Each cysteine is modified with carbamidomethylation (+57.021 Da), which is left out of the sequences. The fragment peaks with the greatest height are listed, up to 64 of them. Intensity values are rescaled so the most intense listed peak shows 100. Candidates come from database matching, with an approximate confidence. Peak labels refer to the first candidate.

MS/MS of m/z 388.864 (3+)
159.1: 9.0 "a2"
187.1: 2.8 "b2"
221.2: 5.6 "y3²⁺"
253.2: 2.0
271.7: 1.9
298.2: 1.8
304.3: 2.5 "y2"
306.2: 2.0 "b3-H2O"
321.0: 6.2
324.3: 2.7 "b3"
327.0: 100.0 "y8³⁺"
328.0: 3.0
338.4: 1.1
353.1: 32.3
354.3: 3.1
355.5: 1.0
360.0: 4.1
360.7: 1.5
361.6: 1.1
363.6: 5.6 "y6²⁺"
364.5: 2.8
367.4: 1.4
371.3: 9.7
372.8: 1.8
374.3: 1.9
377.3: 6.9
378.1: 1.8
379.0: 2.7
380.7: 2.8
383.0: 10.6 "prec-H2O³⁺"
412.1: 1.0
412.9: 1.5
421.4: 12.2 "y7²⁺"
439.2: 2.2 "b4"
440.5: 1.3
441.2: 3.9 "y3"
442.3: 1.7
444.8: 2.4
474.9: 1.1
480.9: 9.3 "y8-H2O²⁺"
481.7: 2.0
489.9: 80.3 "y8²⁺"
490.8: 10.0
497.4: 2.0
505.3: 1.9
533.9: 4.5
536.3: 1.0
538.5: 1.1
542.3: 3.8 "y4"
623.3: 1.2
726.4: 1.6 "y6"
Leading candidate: SVHDALTHER 99%
Cleavages seen: 6 of 9 | Source protein: Cullin-like_protein-like_protein (LINF_240029100, A0A6L0XQK8) | Protein's organism: Leishmania infantum | Observed mass: 1163.570 Da

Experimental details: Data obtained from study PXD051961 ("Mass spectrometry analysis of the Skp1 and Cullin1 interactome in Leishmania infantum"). Species of origin: Leishmania infantum. Affinity purification–mass spectrometry was used to define the interactomes of the Cullin-1-RING ligase components SKP1 and CUL1 in Leishmania infantum promastigotes. Lines expressing endogenously tagged 3xmyc-mCherry::SKP1 or 3xmyc-mCherry::CUL1 (three replicates each) were immunoprecipitated with anti-myc beads and compared to the untagged parental Cas9 T7 line (two replicates) as a negative control. Peptides were produced with trypsin as the protease. Note that the data were acquired on LTQ Orbitrap Velos with CID fragmentation. Expect fragment mass errors of up to 0.5 m/z.